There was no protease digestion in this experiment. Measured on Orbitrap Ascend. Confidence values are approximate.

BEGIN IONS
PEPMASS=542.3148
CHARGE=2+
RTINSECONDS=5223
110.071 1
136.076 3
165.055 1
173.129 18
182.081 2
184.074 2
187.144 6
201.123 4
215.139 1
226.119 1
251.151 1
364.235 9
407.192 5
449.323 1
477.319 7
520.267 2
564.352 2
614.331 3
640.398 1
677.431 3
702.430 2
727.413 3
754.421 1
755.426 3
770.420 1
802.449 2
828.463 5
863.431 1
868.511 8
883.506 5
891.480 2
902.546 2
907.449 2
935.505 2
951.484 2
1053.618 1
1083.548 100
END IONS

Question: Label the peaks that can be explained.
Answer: 182.081 y1 +Y, 407.192 y3 +PQ, 770.420 y6 +IHI, 883.506 y7 +I, 201.123 b2 +TV, 564.352 b5 +IIH, 677.431 b6 +I, 902.546 b8 +PQ, 173.129 a2, 364.235 internal-IIH, 477.319 internal-IIHI, 110.071 immonium H, 136.076 immonium Y

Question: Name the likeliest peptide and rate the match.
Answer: {"TVIIHIPQY": "high, 99%"}

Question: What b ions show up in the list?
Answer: b2, b5, b6 and b8.

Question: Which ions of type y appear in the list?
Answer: y1, y3, y6 and y7.

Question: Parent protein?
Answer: Integrin alpha-2 (ITGA2, P17301), residues 988 to 996.

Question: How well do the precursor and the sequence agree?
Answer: Using the theoretical m/z of 542.3135, one obtains an error of +2.4 ppm.